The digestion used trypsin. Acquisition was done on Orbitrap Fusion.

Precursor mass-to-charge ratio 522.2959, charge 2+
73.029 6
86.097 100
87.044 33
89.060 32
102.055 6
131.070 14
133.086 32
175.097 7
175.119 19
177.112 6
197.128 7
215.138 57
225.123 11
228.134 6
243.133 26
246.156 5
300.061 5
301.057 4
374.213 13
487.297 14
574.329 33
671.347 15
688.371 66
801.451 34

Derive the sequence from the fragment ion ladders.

The precursor is at m/z 522.2959, its charge is 2+, and its neutral mass is 1042.577 Da.

From the C-terminus, the y series, with water plus one proton (19.018) as its origin:
y1 175.119: +156.101 = R
y2 246.156: +71.037 = A
y3 374.213: +128.057 = Q
y4 487.297: +113.084 = L/I
y5 574.329: +87.032 = S
y6 688.371: +114.042 = N
y7 801.451: +113.080 = L/I
Gap between the last y ion and the whole peptide (MH+): 242.13 = a gap that fits E + L/I, or K + N (order open)

Together the steps give [242.13]LNSLQAR, with each open stretch written as its mass. L is written for L/I.

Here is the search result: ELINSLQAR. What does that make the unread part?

EL accounts for the 242.13 gap (calc. 242.127).
Whole peptide: calculated 1042.577 Da, measured 1042.577.

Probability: 99%
Explained peaks: 86.097 -> immonium L/I; 102.055 -> a1; 175.119 -> y1; 215.138 -> a2; 225.123 -> b2-H2O; 228.134 -> internal IN; 243.133 -> b2; 246.156 -> y2; 374.213 -> y3; 487.297 -> y4; 574.329 -> y5; 671.347 -> y6-NH3; 688.371 -> y6; 801.451 -> y7